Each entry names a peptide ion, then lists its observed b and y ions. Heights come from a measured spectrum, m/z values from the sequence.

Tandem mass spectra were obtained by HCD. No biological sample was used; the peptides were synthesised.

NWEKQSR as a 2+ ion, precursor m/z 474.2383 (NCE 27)
175.119   120 y1
262.151   80 y2
301.130   260 b2
324.177   30 y5^2
417.217   460 y6^2
430.172   130 b3
518.305   390 y4
647.347   1000 y5
833.426   40 y6

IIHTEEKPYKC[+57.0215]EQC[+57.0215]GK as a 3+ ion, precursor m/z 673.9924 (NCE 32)
147.113   267 y1
204.134   133 y2
227.175   89 b2
364.165   267 y3
364.234   467 b3
455.199   89 y7^2
492.223   67 y4
585.258   333 y9^2
621.266   178 y5
649.305   244 y10^2
713.826   133 y11^2
723.367   111 b6
778.348   267 y12^2
781.297   467 y6
828.871   1000 y13^2
897.401   889 y14^2
909.392   200 y7
1072.455   67 y8
1169.508   556 y9

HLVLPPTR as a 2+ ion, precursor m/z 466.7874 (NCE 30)
175.119   70 y1
251.150   620 b2
350.219   160 b3
373.219   20 y3
463.303   70 b4
470.272   390 y4
583.356   310 y5
682.425   1000 y6
795.509   390 y7

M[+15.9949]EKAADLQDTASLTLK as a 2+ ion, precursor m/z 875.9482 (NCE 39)
147.113   1000 y1
260.197   620 y2
277.085   600 b2
361.245   800 y3
405.180   260 b3
452.216   230 b8^2
474.329   210 y4
476.217   300 b4
509.729   210 b9^2
547.254   210 b5
560.253   180 b10^2
561.361   490 y5
632.398   170 y6
662.281   320 b6
733.445   310 y7
775.365   240 b7
848.472   290 y8
903.424   110 b8
976.531   160 y9
1018.451   90 b9
1089.615   130 y10
1204.642   110 y11
1275.679   220 y12
1346.716   200 y13

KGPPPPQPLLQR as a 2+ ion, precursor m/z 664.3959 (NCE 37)
175.119   100 y1
186.124   30 b2
283.176   60 b3
303.178   30 y2
380.229   20 b4
416.262   20 y3
426.259   120 y7^2
474.785   700 y8^2
523.311   350 y9^2
571.838   230 y10^2
626.398   330 y5
702.393   40 b7
754.457   50 y6
851.510   480 y7
948.562   1000 y8
1045.615   890 y9
1142.668   60 y10
1199.690   250 y11

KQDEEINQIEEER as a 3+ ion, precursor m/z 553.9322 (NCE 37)
175.119   250 y1
257.161   40 b2
304.162   340 y2
372.188   100 b3
429.204   20 b7^2
433.204   250 y3
493.233   40 b8^2
501.230   90 b4
562.247   1000 y4
630.273   470 b5
675.331   470 y5
743.357   230 b6
803.389   120 y6
857.400   70 b7
917.432   90 y7
985.458   70 b8

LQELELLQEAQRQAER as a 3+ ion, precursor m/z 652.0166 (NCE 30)
175.119   60 y1
242.150   210 b2
371.193   90 b3
429.731   20 y7^2
484.277   20 b4
494.252   30 y8^2
503.257   20 y4
558.281   60 y9^2
614.823   150 y10^2
671.365   220 y11^2
735.887   340 y12^2
792.429   390 y13^2
856.950   1000 y14^2
858.454   50 y7
920.979   90 y15^2

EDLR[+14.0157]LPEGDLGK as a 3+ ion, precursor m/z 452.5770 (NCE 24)
147.113   50 y1
204.134   120 y2
245.077   50 b2
317.218   270 y3
321.184   20 b5^2
358.185   890 y7^2
414.727   70 y8^2
432.245   70 y4
489.267   820 y5
499.785   330 y9^2
528.278   40 b4
556.327   470 y10^2
613.841   260 y11^2
618.309   640 y6
641.362   80 b5
715.362   1000 y7
828.446   30 y8